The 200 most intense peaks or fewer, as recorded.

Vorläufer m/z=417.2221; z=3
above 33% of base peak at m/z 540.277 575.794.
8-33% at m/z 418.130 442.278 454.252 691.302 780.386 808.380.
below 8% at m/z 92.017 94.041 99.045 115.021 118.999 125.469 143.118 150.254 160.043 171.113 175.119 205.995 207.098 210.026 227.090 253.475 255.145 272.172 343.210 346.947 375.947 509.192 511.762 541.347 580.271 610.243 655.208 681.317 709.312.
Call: VAGDGSVTVVAPR plus a sodium ion in place of a proton (+21.982 Da), site not determined - 90%
Precursor neutral mass: 1248.644 Da
Annotated peaks:
143.118: a2
171.113: b2
175.119: y1
255.145: y2-NH3
272.172: y2
343.210: y3
442.278: y4
509.192: b6
511.762: y10++
540.277: y11++
541.347: y5
575.794: y12++
681.317: a8
691.302: b8-H2O
709.312: b8
780.386: a9
808.380: b9

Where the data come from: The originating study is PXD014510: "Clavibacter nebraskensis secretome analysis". The analysed material came from Clavibacter nebraskensis NCPPB 2581. Recorded for this sample: material: bacterial secretome; strain: DOAB232 (weakly aggressive); medium: tomato xylem sap (non-host). Protease used: trypsin. Instrument = Q Exactive.